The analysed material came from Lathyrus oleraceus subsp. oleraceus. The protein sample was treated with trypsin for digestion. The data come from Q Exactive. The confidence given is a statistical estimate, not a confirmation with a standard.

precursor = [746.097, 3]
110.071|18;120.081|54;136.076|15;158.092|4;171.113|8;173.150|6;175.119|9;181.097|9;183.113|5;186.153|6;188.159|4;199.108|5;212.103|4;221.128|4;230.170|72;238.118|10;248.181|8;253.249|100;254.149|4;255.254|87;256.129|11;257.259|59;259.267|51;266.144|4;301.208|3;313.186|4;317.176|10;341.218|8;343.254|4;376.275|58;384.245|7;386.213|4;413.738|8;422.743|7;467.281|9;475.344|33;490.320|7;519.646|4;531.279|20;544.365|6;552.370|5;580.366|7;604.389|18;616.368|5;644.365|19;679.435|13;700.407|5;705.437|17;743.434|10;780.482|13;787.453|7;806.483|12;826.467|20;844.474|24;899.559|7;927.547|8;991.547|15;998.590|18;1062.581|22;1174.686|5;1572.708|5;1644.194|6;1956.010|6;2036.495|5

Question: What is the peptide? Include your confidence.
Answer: [+229.1629]-PGM[+15.9949]LVTFAPTGLTTEVK[+229.1629]
Certainty: 0.85
Other possibilities: [+229.1629]-P[+15.9949]GMLVTFAPTGLTTEVK[+229.1629] (0.15)
Same sequence; the site is what is uncertain.

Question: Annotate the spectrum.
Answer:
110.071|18 [n/a];120.081|54 [immonium F];136.076|15 [n/a];158.092|4 [n/a];171.113|8 [n/a];173.150|6 [n/a];175.119|9 [n/a];181.097|9 [n/a];183.113|5 [n/a];186.153|6 [n/a];188.159|4 [n/a];199.108|5 [n/a];212.103|4 [n/a];221.128|4 [n/a];230.170|72 [intact tag];238.118|10 [int PTG-H2O];248.181|8 [n/a];253.249|100 [n/a];254.149|4 [n/a];255.254|87 [n/a];256.129|11 [int PTG];257.259|59 [n/a];259.267|51 [n/a];266.144|4 [n/a];301.208|3 [n/a];313.186|4 [n/a];317.176|10 [n/a];341.218|8 [n/a];343.254|4 [n/a];376.275|58 [y1];384.245|7 [b2];386.213|4 [n/a];413.738|8 [n/a];422.743|7 [n/a];467.281|9 [b3-CH4SO];475.344|33 [y2];490.320|7 [n/a];519.646|4 [n/a];531.279|20 [b3];544.365|6 [n/a];552.370|5 [n/a];580.366|7 [b4-CH4SO];604.389|18 [y3];616.368|5 [a4];644.365|19 [b4];679.435|13 [b5-CH4SO];700.407|5 [n/a];705.437|17 [y4];743.434|10 [b5];780.482|13 [b6-CH4SO];787.453|7 [n/a];806.483|12 [y5];826.467|20 [b6-H2O];844.474|24 [b6];899.559|7 [n/a];927.547|8 [b7-CH4SO];991.547|15 [b7];998.590|18 [b8-CH4SO];1062.581|22 [b8];1174.686|5 [y9];1572.708|5 [n/a];1644.194|6 [n/a];1956.010|6 [n/a];2036.495|5 [n/a]